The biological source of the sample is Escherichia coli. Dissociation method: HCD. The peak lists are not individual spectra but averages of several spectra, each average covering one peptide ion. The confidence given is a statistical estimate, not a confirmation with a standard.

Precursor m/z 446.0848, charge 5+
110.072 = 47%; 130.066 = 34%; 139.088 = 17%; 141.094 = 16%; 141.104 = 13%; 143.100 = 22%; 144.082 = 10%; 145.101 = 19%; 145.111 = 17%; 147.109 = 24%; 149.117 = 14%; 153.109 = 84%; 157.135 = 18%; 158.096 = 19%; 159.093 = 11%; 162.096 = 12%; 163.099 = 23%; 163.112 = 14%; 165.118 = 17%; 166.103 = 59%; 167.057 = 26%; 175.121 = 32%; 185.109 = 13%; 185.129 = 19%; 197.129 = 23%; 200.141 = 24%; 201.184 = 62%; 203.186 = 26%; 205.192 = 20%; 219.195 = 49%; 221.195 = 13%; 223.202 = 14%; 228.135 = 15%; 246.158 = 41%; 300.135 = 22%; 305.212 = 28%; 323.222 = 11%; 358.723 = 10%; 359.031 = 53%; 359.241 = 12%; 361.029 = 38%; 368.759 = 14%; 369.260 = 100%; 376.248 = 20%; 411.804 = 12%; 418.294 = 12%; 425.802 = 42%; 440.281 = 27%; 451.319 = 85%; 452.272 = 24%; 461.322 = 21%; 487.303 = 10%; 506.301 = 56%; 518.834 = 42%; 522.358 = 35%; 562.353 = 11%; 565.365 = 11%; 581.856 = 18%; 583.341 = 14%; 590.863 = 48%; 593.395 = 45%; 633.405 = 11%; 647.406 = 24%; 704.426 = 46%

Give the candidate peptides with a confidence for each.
{"[+304.2054]-K[+304.2054]LADSGLNIIAAK[+304.2054]": "99%"}

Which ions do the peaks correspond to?
ion	m/z
y1	451.319
y2	522.358
y3	593.395
b1²⁺	369.260
b2²⁺	425.802
b3²⁺	461.322
b4²⁺	518.834
b5²⁺	562.353
b6²⁺	590.863
b7²⁺	647.406
b8²⁺	704.426
b6-H2O²⁺	581.856
whole tag	305.212

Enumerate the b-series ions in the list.
b1, b2, b3, b4, b5, b6, b7 and b8.

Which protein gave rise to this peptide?
Succinate--CoA ligase [ADP-forming] subunit beta (sucC, P0A836), residues 360 to 372.

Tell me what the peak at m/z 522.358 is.
The signal at m/z 522.358 corresponds to y2, namely the last 2 residues (AK), charge 1+.

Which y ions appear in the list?
y1, y2 and y3.